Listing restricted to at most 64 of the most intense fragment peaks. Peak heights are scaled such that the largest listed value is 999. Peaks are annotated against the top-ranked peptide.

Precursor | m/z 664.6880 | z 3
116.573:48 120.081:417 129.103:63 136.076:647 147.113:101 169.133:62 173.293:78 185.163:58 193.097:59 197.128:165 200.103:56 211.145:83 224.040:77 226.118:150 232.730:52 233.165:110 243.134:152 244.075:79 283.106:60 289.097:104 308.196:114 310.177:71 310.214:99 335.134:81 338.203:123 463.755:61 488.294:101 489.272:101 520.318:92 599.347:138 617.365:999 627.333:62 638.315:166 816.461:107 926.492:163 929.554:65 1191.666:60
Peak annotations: y1 (147.113), y2 (310.177), y4 (520.318), y5 (617.365), y7 (816.461), y8 (929.554), y10 (1191.666), b3 (338.203), b6 (638.315), y1-H2O (129.103), a2 (197.128), a3 (310.214), int(AQ) (200.103), int(PL) (211.145), int(QP) (226.118), int(IE) (243.134), int(PPL) (308.196), int(NGY) (335.134), immonium Y (136.076)
Rank 1: [-17.0265]-QIIENGYVYIAQPPLYK
Estimated probability: 0.99
Precursor mass error: +0.9 ppm | Share of listed intensity explained: 65% | Bond coverage: 9 of 16 | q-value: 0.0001 | Taxon: Bacillus subtilis | Neutral mass: 1991.042 Da | Residues whose order the peaks leave open: Q1-I3, E4-G6, V8-Y9, A11-Q12, P14-L15

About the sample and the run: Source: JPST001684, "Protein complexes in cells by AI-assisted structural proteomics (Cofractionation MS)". Organism: Bacillus subtilis subsp. subtilis str. 168. Sample details: strain: 168. Digested with trypsin. Spectra from Q Exactive.